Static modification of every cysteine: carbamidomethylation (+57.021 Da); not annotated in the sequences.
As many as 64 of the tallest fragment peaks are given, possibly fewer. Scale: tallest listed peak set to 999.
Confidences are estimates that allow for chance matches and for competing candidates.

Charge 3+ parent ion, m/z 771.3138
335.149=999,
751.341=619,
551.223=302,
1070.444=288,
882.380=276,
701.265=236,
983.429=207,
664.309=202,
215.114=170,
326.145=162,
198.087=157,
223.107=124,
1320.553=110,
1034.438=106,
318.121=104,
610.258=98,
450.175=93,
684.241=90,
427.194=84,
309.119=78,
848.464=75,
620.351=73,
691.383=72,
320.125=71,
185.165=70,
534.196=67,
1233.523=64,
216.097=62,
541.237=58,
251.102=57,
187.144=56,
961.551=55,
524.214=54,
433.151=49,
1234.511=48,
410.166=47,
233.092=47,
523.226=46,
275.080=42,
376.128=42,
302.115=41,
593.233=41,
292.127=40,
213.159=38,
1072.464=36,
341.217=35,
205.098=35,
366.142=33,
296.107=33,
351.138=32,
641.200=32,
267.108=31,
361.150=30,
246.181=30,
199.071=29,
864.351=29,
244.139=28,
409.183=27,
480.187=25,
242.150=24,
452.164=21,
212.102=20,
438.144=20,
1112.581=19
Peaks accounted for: 198.087 b2; 216.097 internal TN; 223.107 internal SY-CO; 233.092 internal SY-H2O; 251.102 internal SY; 267.108 y4-H2O 2+; 275.080 internal NC; 292.127 internal YQ; 302.115 internal STM-H2O; 309.119 b3-NH3; 318.121 y2-NH3; 320.125 internal STM; 326.145 b3; 335.149 y2; 376.128 internal TNC; 409.183 b4-H2O; 410.166 b4-NH3; 427.194 b4; 433.151 y3-NH3; 438.144 internal NCY; 450.175 y3; 523.226 b5-H2O; 524.214 b5-NH3; 534.196 y4-NH3; 541.237 b5; 551.223 y4; 664.309 y5; 684.241 b6-NH3; 701.265 b6; 751.341 y6; 882.380 y7; 983.429 y8; 1233.523 y10; 1320.553 y11
Suggested sequence: [Delta:H(2)C(2)]-NGQTNCYQSYSTMSITDCR, fairly confident, 85%
Mods: an acetaldehyde adduct on the N-terminus | Calculated monoisotopic mass: 2310.9304 Da | Precursor mass error: -4.7 ppm | Cleavages seen: 14 of 18 | From protein: Ribonuclease pancreatic (RNASE1, P61823) | Organism: Bos taurus | Measured neutral mass: 2310.920 Da

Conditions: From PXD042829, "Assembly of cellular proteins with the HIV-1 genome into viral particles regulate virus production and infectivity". Organism: Homo sapiens. Experimental condition: strain: SupT1; material: virion RNA interactome capture eluate (oligo(dT) capture of purified viral particles). Proteolysis was carried out with trypsin. Acquisition was done on Q Exactive. Peaks come from MaxQuant's processed lists, in which most multiply charged fragments are given as 1+.